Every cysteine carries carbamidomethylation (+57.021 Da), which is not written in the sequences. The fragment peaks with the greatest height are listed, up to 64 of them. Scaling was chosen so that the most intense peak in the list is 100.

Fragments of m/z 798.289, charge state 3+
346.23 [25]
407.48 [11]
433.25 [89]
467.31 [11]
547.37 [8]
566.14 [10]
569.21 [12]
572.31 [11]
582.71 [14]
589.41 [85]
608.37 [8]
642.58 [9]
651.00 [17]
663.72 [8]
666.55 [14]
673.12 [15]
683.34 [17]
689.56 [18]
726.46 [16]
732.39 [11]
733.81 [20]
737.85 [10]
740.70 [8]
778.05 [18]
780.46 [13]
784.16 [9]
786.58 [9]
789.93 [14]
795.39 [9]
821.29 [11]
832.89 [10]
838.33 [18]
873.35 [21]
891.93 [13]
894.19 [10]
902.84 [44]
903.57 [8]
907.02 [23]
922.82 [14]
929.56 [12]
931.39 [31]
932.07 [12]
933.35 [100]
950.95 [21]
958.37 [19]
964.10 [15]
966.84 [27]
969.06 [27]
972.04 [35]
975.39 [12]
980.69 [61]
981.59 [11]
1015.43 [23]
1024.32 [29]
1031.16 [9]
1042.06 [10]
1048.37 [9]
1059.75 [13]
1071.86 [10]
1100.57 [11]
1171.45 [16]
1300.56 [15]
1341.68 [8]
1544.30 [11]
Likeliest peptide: GPGGS[Phospho]DDEDNFEEDMEGVSNGR [0.99]
Molecular formula: C90H134N27O46PS; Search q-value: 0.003; Order taken from the database: G1-E8, D9-N10, E13-M15, N20-R22
Interpreted peaks: 346.23: y3 +NGR | 433.25: y4 +S | 589.41: y6 +GV | 547.37: y10²⁺ | 795.39: b8 | 1024.32: b10 +DN | 1171.45: b11 +F | 1300.56: b12 +E | 651.00: b12²⁺ | 838.33: b15²⁺ +EDM | 902.84: b16²⁺ +E | 931.39: b17²⁺ +G | 980.69: b18²⁺ +V | 572.31: y6-NH3 | 666.55: b13-H3PO4²⁺ | 932.07: b18-H3PO4²⁺ | 972.04: b18-H2O²⁺ | 975.39: b19-H3PO4²⁺ | 1015.43: b19-H2O²⁺

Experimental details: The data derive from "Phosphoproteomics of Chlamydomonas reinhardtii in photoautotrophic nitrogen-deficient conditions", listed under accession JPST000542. Sample conditions: organism: Chlamydomonas reinhardtii; material: cells; genotype: tar1-1 mutant; medium: photoautotrophic, nitrogen-deficient, air with 5% CO2. For digestion, trypsin was used. Recorded on LTQ Orbitrap. Low-resolution MS/MS; allow 0.5 m/z on fragment masses.